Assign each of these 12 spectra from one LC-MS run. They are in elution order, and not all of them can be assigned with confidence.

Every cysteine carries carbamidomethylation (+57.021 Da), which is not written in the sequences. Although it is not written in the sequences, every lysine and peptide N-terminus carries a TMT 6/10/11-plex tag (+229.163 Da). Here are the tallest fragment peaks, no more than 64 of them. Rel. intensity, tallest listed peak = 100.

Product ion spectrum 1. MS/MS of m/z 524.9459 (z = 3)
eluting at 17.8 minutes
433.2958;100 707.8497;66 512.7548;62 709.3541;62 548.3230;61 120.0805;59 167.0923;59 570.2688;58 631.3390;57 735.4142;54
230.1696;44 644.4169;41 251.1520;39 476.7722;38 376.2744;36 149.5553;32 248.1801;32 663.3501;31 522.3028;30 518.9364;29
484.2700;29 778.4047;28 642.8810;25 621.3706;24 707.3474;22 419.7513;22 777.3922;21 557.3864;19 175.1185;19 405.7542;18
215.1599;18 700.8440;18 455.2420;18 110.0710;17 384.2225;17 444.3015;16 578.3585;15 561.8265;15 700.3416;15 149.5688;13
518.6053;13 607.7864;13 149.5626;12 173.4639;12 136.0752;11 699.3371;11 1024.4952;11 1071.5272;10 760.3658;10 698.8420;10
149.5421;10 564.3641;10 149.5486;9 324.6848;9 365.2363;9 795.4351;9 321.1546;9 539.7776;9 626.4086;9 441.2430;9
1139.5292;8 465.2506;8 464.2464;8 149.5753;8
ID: RDFFNDDGK at M+1, 0.99
Modifications: only the fixed ones
Formula: C64[13C]8H108N16[15N]2O21
Intensity explained: 46%
Fragment assignments:
imm F 120.08
tag ion 230.17
b2++ 251.15
b3++ 324.68
y1 376.27
y2 433.30
b5++ 455.24
b2-NH3 484.27
b6++ 512.75
precursor-H2O+++ 518.61
precursor-NH3+++ 518.94
y3 548.32
b7++ 570.27
b3-NH3 631.34
y4 663.35
y5-NH3 760.37
y5 777.39
b4-NH3 778.40
b4 795.44
b6 1024.50
y7 1071.53
b7 1139.53

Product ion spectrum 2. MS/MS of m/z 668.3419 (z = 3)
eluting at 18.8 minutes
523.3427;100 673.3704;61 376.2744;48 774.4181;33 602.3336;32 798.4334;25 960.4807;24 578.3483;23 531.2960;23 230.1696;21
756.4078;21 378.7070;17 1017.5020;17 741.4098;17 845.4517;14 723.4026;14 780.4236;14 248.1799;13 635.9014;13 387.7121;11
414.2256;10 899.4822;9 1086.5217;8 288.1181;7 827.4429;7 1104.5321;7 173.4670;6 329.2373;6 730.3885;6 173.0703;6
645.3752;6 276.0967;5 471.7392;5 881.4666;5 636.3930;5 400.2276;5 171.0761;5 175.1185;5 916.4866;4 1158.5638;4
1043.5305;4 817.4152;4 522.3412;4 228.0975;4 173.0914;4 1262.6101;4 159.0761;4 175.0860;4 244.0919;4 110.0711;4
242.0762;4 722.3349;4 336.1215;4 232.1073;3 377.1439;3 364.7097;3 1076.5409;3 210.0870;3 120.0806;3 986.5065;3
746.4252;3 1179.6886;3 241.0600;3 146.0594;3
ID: VSDAATADGSTGW[Dioxidation]FK, 0.90
Modifications: dioxidation on W13
Formula: C82[13C]8H137N19[15N]2O30
Intensity explained: 75%
Fragment assignments:
imm F 120.08
internal-TG 159.08
internal-AT 173.09
tag ion 230.17
internal-ADG 244.09
internal-GW[Dioxidation] 276.10
internal-TAD 288.12
b1 329.24
y1 376.27
internal-TGW[Dioxidation] 377.14
y2 523.34
b3 531.30
b4 602.33
a5 645.38
b5 673.37
y3-H2O 723.40
y3 741.41
a6 746.43
b6-H2O 756.41
b6 774.42
y4-H2O 780.42
y4 798.43
b7-H2O 827.44
b7 845.45
y5-H2O 881.47
y5 899.48
b8 960.48
y6 986.51
b9 1017.50
y7 1043.53
a10 1076.54
b10-H2O 1086.52
b10 1104.53
y8 1158.56
b12 1262.61

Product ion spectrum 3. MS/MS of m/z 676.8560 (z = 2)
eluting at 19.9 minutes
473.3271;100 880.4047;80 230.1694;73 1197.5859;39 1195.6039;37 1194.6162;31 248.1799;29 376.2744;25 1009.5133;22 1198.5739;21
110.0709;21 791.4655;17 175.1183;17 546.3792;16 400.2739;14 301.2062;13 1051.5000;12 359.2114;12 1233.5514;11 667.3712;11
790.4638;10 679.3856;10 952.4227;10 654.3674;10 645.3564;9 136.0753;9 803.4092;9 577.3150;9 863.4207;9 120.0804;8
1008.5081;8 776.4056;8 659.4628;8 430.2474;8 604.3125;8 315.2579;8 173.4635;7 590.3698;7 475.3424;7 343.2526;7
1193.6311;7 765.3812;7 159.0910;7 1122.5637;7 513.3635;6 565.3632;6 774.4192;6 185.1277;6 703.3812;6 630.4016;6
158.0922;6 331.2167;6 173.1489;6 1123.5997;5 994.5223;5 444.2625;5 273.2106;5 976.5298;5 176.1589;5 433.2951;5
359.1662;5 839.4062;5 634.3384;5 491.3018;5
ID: AVMNMSLGGSR at M+1, 0.90
Modifications: only the fixed ones
Formula: C52[13C]4H99N16[15N]O17S2
Intensity explained: 20%
Fragment assignments:
y1-NH3 158.09
y1 175.12
tag ion 230.17
a1 273.21
b1 301.21
y4-NH3 359.17
b2 400.27
b4 645.36
b5 776.41
b6 863.42
y9 952.42
y10 1051.50

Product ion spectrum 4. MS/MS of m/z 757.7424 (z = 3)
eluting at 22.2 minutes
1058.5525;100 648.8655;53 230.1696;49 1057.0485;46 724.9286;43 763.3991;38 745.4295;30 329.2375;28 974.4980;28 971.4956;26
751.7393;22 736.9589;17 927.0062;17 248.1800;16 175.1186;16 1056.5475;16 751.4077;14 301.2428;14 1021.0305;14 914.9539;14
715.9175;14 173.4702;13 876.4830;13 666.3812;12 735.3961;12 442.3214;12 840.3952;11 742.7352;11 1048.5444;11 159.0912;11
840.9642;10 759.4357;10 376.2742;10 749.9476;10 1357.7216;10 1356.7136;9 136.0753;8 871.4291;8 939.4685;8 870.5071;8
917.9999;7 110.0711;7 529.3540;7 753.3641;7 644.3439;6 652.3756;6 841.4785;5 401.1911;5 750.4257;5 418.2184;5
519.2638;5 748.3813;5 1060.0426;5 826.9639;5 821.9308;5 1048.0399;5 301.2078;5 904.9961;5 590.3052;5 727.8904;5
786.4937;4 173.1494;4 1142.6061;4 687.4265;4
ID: VLSTDNDKVSYATWGR at M+1, 0.99
Modifications: only the fixed ones
Formula: C95[13C]8H162N24[15N]2O31
Intensity explained: 56%
Fragment assignments:
imm Y 136.08
imm W 159.09
y1 175.12
tag ion 230.17
a1 301.24
b1 329.24
y3-NH3 401.19
y3 418.22
b2 442.32
y4 519.26
b3 529.35
y5 590.31
y9++ 648.87
b8++ 666.38
b9++ 715.92
b5 745.43
b10-H2O++ 750.43
precursor-H2O+++ 751.41
precursor-NH3+++ 751.74
y6 753.36
b10++ 759.44
y11++ 763.40
y7 840.40
b11++ 840.96
y13++ 871.43
b12++ 876.48
y14++ 914.95
b13-H2O++ 918.00
b13++ 927.01
y8 939.47
y15++ 971.50
b7 974.50
b15++ 1048.54

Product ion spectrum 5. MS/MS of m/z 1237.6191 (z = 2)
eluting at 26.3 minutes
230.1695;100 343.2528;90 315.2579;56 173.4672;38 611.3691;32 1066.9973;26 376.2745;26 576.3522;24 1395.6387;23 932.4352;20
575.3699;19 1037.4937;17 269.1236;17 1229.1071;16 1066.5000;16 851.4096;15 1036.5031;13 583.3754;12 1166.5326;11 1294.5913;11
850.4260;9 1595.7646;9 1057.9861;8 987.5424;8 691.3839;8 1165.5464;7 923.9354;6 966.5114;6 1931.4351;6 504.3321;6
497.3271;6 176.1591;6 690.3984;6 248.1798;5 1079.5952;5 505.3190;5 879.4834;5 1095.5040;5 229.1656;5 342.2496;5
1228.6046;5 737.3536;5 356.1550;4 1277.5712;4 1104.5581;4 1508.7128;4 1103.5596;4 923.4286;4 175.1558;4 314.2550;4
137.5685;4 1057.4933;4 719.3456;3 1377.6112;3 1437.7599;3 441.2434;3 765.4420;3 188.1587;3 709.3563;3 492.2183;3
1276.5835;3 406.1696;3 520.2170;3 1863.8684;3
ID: IPGNPGNSITQEWCDAQ[Deamidated]K, 0.85; or IPGNPGNSITQ[Deamidated]EWCDAQK, 0.10
Modifications: deamidation on Q17
Formula: C101[13C]8H170N26[15N]2O35S
Intensity explained: 77%
Fragment assignments for the leading candidate:
tag ion 230.17
internal-PGN 269.12
a1 315.26
b1 343.25
internal-PGNS 356.16
y1 376.27
b3 497.33
y2 505.32
y3 576.35
a4 583.38
b4 611.37
y4 691.38
b6 765.44
y5 851.41
b7 879.48
y14-H2O++ 923.43
y14-NH3++ 923.94
y14++ 932.44
b8 966.51
y6 1037.49
y17-H2O++ 1057.49
y17-NH3++ 1057.99
y17++ 1066.50
y17++ iso1 1067.00
b9 1079.60
y7 1166.53
precursor-H2O++ 1228.60
precursor-NH3++ 1229.11
y8-H2O 1276.58
y8-NH3 1277.57
y8 1294.59
y9-H2O 1377.61
y9 1395.64
b12 1437.76
y10 1508.71
y11 1595.76
y14 1863.87

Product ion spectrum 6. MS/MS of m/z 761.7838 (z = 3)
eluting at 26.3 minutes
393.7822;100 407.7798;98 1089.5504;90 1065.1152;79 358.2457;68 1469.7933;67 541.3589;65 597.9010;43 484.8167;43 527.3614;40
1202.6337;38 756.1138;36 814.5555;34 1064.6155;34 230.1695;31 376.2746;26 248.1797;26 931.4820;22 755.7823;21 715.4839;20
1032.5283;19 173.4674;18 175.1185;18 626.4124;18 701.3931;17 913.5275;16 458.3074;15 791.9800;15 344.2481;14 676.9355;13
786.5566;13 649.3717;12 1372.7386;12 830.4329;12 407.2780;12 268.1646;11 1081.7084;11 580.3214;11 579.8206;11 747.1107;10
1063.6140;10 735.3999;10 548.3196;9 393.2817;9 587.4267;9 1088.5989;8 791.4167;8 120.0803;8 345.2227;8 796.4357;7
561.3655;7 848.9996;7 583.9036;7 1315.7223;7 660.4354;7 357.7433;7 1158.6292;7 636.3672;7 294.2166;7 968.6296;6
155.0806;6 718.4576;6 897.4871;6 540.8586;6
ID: KQVPGLLGTTENELGLR, 0.99
Modifications: only the fixed ones
Formula: C95[13C]8H177N25[15N]2O30
Intensity explained: 65%
Fragment assignments:
internal-PG 155.08
y1 175.12
tag ion 230.17
internal-PGL 268.16
b1++ 294.22
y3 345.22
b2++ 358.25
b3++ 407.78
y4 458.31
b5++ 484.82
b6++ 541.36
b1 587.43
b7++ 597.90
b8++ 626.41
b9++ 676.94
y6 701.39
b2 715.48
b10-H2O++ 718.46
y14++ 735.40
precursor-H2O+++ 755.78
precursor-NH3+++ 756.11
a3 786.56
b11++ 791.98
b3 814.56
y7 830.43
b12++ 849.00
b13++ 913.53
y8 931.48
b5 968.63
y9 1032.53
b6 1081.71
y10 1089.55
y11 1202.63
y12 1315.72
y13 1372.74
y14 1469.79

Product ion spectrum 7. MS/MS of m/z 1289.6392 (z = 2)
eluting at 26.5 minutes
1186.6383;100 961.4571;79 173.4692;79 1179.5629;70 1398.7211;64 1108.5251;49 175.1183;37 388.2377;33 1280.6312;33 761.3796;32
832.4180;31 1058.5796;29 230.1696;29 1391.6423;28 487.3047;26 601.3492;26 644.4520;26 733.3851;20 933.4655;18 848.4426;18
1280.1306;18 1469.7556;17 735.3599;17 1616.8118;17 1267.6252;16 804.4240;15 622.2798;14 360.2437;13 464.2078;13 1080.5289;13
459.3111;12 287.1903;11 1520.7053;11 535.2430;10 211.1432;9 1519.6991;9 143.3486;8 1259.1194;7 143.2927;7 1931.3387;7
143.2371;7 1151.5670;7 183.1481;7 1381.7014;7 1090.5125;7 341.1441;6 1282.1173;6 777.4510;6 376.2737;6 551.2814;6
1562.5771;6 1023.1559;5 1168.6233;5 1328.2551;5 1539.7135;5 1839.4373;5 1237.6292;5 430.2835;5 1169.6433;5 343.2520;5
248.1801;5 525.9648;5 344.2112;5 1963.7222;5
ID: GTVNCAEFAPDGAPIILSASSDR at M+1, 0.99
Modifications: only the fixed ones
Formula: C107[13C]4H178N29[15N]O38S
Intensity explained: 80%
Fragment assignments:
y1 175.12
internal-PI-CO 183.15
internal-PI 211.14
tag ion 230.17
b1 287.19
internal-APDG 341.14
a2 360.24
b2 388.24
a3 459.31
y4 464.21
b3 487.30
y5 535.24
internal-PDGAPI 551.28
b4 601.35
y6 622.28
a5 733.39
y7 735.36
b5 761.38
a6 804.42
b6 832.42
y8 848.44
a7 933.47
b7 961.46
y10 1058.58
a8 1080.53
b8-H2O 1090.51
b8 1108.53
a9 1151.57
y12-H2O 1168.62
b9 1179.56
y12 1186.64
precursor-H2O++ 1280.13
precursor-NH3++ 1280.63
y14-NH3 1381.70
b11 1391.64
y14 1398.72
y15 1469.76
b13 1519.70
b13 iso1 1520.71
y16 1616.81

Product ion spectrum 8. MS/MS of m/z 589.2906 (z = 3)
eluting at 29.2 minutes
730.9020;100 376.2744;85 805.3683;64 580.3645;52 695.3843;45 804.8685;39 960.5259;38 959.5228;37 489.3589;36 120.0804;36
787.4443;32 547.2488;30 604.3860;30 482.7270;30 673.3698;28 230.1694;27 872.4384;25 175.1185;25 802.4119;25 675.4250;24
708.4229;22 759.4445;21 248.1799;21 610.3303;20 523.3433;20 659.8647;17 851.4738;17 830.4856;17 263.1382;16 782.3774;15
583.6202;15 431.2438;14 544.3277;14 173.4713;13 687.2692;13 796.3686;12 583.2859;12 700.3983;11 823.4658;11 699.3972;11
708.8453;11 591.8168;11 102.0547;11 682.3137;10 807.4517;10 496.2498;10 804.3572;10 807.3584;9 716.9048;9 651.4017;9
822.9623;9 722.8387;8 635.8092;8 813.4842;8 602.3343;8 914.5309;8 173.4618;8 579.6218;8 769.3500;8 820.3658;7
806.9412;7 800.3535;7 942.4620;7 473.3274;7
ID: SNIEEFIGESSFR with a sodium ion in place of a proton (+21.982 Da) (unlocalised), 0.65
Fragment assignments:
imm E 102.05
imm F 120.08
y1 175.12
tag ion 230.17
b2 431.24
y4 496.25
b3 544.33
y9++ 547.25
precursor-H2O+++ 583.29
precursor-H2O+++ iso1 583.62
b4 673.37
y6 682.31
y8 942.46

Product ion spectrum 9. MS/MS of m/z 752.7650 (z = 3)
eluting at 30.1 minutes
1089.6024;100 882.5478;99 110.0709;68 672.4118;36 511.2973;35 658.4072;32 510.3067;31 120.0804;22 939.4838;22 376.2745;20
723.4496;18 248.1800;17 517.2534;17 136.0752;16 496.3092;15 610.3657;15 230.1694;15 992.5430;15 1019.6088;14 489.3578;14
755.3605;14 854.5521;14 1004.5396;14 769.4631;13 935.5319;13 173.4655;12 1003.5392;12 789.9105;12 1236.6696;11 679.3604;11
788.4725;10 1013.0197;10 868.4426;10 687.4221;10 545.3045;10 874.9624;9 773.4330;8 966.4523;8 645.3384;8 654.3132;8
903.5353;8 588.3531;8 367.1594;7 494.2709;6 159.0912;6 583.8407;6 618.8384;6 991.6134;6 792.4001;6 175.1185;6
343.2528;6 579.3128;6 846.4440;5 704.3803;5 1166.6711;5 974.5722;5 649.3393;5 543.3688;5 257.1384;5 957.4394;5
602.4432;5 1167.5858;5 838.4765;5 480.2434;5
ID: ILSEPLHFPGPDIVPPAAR at M+1, 0.99
Modifications: only the fixed ones
Formula: C103[13C]4H168N25[15N]O27
Intensity explained: 62%
Fragment assignments:
imm H 110.07
imm F 120.08
y1 175.12
tag ion 230.17
b1 343.25
internal-PGPD 367.16
internal-PGPDI 480.24
y5-NH3 494.27
b7++ 510.31
y5 511.30
b3 543.37
y11++ 545.30
internal-PGPDIV 579.31
b8++ 583.84
y6 610.37
y12++ 618.84
internal-PLHFPG 649.34
b4 672.41
y7 723.45
b5 769.46
y8 838.48
a6 854.55
b6 882.55
y9 935.53
a7 991.61
y10 992.54
b7 1019.61
y11 1089.60
b8 1166.67
y12 1236.67

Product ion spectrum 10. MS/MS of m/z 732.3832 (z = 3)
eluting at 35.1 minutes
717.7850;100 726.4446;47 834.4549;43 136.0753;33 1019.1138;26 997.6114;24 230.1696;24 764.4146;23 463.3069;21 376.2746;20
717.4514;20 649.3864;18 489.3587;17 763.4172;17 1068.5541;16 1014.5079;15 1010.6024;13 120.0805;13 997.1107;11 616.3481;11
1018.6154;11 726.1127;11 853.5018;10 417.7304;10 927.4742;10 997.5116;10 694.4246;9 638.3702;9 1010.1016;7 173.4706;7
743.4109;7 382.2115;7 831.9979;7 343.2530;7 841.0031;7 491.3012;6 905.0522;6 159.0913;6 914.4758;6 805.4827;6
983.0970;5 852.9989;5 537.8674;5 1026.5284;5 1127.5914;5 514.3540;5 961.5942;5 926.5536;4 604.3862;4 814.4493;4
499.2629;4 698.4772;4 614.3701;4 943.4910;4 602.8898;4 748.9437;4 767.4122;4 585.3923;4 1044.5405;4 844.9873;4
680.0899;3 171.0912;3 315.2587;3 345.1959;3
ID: N[Deamidated]GTIFAYAISYDWSK, 0.99
Modifications: deamidation on N1
Formula: C98[13C]8H153N19[15N]2O29
Intensity explained: 37%
Fragment assignments:
imm F 120.08
imm Y 136.08
imm W 159.09
tag ion 230.17
b1 345.20
y1 376.27
y2 463.31
b4 616.35
y3 649.39
b5 763.42
y4 764.41
b6 834.45
y5 927.47
b7 997.51
y6 1014.51
b8 1068.55
y7 1127.59

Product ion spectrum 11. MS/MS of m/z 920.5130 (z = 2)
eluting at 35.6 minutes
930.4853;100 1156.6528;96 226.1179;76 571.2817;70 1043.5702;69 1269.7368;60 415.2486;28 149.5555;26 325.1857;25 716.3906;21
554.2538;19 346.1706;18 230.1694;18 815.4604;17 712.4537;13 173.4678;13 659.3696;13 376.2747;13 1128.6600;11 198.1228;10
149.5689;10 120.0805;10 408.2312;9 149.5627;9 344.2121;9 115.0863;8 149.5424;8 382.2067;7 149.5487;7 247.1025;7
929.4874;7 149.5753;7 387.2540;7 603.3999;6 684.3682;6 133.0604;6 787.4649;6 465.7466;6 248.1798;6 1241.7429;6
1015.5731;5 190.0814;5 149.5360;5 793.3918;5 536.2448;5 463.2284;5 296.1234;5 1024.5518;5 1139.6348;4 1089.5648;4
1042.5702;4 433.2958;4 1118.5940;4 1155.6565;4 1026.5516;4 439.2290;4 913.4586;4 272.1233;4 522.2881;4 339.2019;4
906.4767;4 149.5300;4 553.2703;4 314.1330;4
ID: NAPFGVDLLLPQVGGN, 0.99
Modifications: only the fixed ones
Formula: C81[13C]4H135N20[15N]O24
Intensity explained: 78%
Fragment assignments:
imm F 120.08
y1 133.06
y2 190.08
internal-PQ-CO 198.12
internal-PQ 226.12
tag ion 230.17
y3 247.10
internal-GVD 272.12
internal-PQV 325.19
internal-LPQ 339.20
b1 344.21
y4 346.17
internal-PQVG 382.21
a2 387.25
b2 415.25
internal-PQVGG 439.23
y6-NH3 554.25
y6 571.28
b4 659.37
y7 684.37
b5 716.39
a6 787.46
b6 815.46
b7-NH3 913.46
b7 930.49
a8 1015.57
b8-NH3 1026.55
b8 1043.57
a9 1128.66
b9-NH3 1139.63
b9 1156.65
a10 1241.74
b10 1269.74

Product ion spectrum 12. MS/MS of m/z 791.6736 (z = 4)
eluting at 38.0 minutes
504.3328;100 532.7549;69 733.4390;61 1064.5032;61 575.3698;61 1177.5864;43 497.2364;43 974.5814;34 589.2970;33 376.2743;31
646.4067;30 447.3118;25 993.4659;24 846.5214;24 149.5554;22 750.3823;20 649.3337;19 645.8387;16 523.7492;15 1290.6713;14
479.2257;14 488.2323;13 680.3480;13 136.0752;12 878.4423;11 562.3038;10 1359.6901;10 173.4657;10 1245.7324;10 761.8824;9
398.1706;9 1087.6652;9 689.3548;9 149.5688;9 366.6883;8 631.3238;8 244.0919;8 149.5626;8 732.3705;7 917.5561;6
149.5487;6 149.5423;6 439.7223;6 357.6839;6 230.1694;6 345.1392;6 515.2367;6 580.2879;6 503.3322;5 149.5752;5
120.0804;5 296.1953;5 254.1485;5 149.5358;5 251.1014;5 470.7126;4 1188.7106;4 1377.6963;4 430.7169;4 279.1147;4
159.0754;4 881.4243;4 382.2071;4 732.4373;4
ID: TSGSSTQN[Deamidated]ALISYFMVGTLGAISAAGAK at M+1, 0.90
Modifications: deamidation on N8
Formula: C133[13C]8H230N32[15N]2O45S
Intensity explained: 65%
Fragment assignments:
imm F 120.08
imm Y 136.08
internal-GT 159.08
tag ion 230.17
internal-QN[Deamidated] 244.09
internal-SY 251.10
internal-FM 279.11
internal-TQN[Deamidated] 345.14
y1 376.27
internal-SYF 398.17
y2 447.31
y3 504.33
b4 562.30
y4 575.37
b5-H2O 631.32
y5 646.41
b5 649.33
b6-H2O 732.37
y6 733.44
b6 750.38
y7 846.52
b7 878.44
y8 917.56
y9 974.58
b8 993.47
b9 1064.50
y10 1087.67
b10 1177.59
y11 1188.71
y12 1245.73
b11 1290.67
b12-H2O 1359.69
b12 1377.70

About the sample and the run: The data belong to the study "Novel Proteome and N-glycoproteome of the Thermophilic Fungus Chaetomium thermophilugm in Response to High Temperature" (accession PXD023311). Organism(s): Thermochaetoides thermophila. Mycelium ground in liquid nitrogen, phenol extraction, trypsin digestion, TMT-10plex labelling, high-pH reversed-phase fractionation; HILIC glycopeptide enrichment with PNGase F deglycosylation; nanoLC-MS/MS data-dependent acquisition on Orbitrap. Enzyme: trypsin. Spectra were acquired by HCD fragmentation; the instrument was Q Exactive Plus.